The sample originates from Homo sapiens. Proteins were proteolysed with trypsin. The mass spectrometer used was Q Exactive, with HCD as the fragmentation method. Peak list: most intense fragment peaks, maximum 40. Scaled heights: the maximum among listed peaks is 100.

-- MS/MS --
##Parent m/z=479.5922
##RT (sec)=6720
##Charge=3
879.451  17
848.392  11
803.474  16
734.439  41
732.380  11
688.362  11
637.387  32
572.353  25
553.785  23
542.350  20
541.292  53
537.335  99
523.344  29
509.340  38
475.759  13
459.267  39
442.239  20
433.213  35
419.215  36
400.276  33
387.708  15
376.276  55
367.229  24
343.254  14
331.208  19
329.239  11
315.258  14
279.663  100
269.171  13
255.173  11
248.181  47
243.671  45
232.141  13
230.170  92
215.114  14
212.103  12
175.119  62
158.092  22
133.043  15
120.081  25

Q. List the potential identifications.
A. (tmt)-RGDFC(cam)IQVGR (firm, 99%)

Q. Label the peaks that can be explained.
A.
m/z 120.081: imm F
m/z 133.043: imm C(cam)
m/z 158.092: y1-NH3
m/z 175.119: y1
m/z 215.114: y2-NH3
m/z 230.170: whole tag
m/z 232.141: y2
m/z 279.663: b3++
m/z 331.208: y3
m/z 433.213: b5++
m/z 442.239: y4-NH3
m/z 459.267: y4
m/z 541.292: b3-NH3
m/z 553.785: b7++
m/z 572.353: y5
m/z 688.362: b4-NH3
m/z 732.380: y6
m/z 848.392: b5-NH3
m/z 879.451: y7

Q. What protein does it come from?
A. Putative nucleoside diphosphate kinase (NME2P1, O60361), residues 90 to 99 (not unique: other genes encoding it, 2).

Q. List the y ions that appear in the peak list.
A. y1, y2, y3, y4, y5, y6 and y7.

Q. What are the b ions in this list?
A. b3, b5 and b7.